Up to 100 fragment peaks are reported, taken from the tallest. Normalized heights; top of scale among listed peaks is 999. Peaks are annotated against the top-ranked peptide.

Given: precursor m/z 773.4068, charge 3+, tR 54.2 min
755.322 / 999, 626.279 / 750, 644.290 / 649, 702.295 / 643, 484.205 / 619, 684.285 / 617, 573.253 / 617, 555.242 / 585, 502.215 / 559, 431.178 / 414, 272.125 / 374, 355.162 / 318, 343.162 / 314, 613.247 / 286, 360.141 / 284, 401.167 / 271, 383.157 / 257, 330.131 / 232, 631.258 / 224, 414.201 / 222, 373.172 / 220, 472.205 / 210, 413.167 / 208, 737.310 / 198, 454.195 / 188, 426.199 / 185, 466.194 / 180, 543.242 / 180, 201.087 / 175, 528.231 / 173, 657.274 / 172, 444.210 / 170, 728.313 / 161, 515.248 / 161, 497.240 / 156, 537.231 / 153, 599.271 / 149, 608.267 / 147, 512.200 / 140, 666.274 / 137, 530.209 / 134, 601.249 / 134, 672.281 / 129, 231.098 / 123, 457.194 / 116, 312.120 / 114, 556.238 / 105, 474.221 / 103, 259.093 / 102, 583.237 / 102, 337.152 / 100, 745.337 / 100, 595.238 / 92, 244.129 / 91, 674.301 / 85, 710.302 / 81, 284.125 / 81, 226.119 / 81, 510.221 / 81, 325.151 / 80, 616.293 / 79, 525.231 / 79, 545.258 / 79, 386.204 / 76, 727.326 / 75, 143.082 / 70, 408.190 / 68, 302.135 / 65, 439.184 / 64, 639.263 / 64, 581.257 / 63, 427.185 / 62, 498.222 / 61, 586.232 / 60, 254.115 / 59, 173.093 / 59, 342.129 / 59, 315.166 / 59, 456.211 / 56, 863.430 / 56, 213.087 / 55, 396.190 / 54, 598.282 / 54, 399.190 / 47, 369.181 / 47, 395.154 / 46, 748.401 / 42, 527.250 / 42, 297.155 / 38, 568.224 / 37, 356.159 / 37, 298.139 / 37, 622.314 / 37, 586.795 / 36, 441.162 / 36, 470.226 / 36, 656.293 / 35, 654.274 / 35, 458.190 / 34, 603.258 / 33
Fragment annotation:
y7 748.40
y8 +D 863.43
b2 +AT 173.09
b12²⁺ 586.80
b13²⁺ +A 622.31
Putative IDs: {"ATGDDVVKASVEAVIDGINKLM[Oxidation]G": "uncertain, 60%", "none of these": "uncertain, 40%"}
Precursor neutral mass: 2317.199 Da

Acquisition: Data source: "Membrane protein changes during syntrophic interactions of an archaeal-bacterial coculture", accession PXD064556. Species in the dataset: Nitratidesulfovibrio vulgaris str. Hildenborough and Methanococcus maripaludis S2. Proteolytic enzyme: trypsin. Spectra were acquired by HCD fragmentation; the instrument was Orbitrap Exploris 480.